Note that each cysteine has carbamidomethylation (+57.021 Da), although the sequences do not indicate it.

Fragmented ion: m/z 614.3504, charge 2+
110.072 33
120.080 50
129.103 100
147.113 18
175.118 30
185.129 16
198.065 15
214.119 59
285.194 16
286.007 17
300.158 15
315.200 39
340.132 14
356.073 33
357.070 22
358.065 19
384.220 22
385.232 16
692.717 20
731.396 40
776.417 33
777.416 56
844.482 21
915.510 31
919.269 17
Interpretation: GGVVAIVETSPAK (prob. 0.99)
Modified residues: none
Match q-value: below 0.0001
Observed mass: 1226.686 Da
Residues whose order the peaks leave open: G1-V3, V7-S10, P11-A12
Marked peaks:
- y1-H2O, 129.103
- y1, 147.113
- b3, 214.119
- y3, 315.200
- b5, 384.220
- y7, 731.396
- y8, 844.482
- y9, 915.510

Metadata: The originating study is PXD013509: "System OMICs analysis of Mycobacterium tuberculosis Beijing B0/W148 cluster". The specimen is from Mycobacterium tuberculosis. Cells grown statically in Middlebrook 7H9 with OADC, bead-beating lysis, SDS/DTT, 1D SDS-PAGE, in-gel trypsin digestion (fractionated or total load), C18 cleanup; nano-LC C18 with Q Exactive HF, data-dependent top-25 HCD. Recorded for this sample: material: cells; medium: Middlebrook 7H9 with OADC; extract: whole-cell lysate, in-gel trypsin digest. Proteolytic enzyme: trypsin.